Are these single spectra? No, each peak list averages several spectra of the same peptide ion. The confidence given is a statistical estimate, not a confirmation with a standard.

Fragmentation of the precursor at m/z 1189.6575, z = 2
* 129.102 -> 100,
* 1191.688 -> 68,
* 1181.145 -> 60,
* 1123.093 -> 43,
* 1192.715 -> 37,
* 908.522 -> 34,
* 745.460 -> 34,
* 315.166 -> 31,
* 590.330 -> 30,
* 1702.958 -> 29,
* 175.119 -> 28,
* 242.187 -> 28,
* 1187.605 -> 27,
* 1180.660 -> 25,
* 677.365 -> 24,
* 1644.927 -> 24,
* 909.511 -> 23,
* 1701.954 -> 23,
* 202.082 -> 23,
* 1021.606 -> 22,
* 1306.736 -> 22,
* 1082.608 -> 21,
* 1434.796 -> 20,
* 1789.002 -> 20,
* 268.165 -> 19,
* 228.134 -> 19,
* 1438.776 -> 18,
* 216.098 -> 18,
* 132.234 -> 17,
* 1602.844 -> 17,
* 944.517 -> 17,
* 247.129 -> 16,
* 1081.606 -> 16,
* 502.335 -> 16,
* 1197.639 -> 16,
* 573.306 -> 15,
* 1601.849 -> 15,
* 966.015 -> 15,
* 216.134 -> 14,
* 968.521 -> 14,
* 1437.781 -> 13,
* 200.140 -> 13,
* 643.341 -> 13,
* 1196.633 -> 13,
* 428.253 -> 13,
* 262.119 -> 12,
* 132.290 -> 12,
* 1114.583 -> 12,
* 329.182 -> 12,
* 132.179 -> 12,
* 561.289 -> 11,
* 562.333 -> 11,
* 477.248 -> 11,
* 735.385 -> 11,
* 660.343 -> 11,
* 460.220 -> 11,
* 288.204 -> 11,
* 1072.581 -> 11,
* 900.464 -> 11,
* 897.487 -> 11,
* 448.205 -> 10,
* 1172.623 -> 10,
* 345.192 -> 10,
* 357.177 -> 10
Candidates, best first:
  SKFNLSGPIQDGLLYGSVTLLR (prob. 99%)
Modified residues: none
Elemental formula: C108H176N28O32
Calculated monoisotopic mass: 2377.3005 Da
Explained intensity: 51%
What each peak is: 175.119: y1, 200.140: internal NL-28, 216.134: b2, 228.134: internal NL, 262.119: internal FN, 268.165: internal GPI, 288.204: y2, 315.166: internal NLS, 345.192: b3-18, 357.177: internal IQD, 460.220: b4-17, 477.248: b4, 502.335: y4, 562.333: a5, 573.306: b5-17, 590.330: b5, 677.365: b6, 745.460: y7, 908.522: y8, 909.511: y8 M+1, 944.517: b9, 1021.606: y9, 1072.581: b10, 1180.660: precursor-18^2+, 1181.145: precursor-17^2+, 1187.605: b11, 1306.736: y12, 1434.796: y13, 1644.927: y15, 1701.954: y16, 1702.958: y16 M+1, 1789.002: y17

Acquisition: Material from Escherichia coli was analysed. Peptide fragmentation: HCD.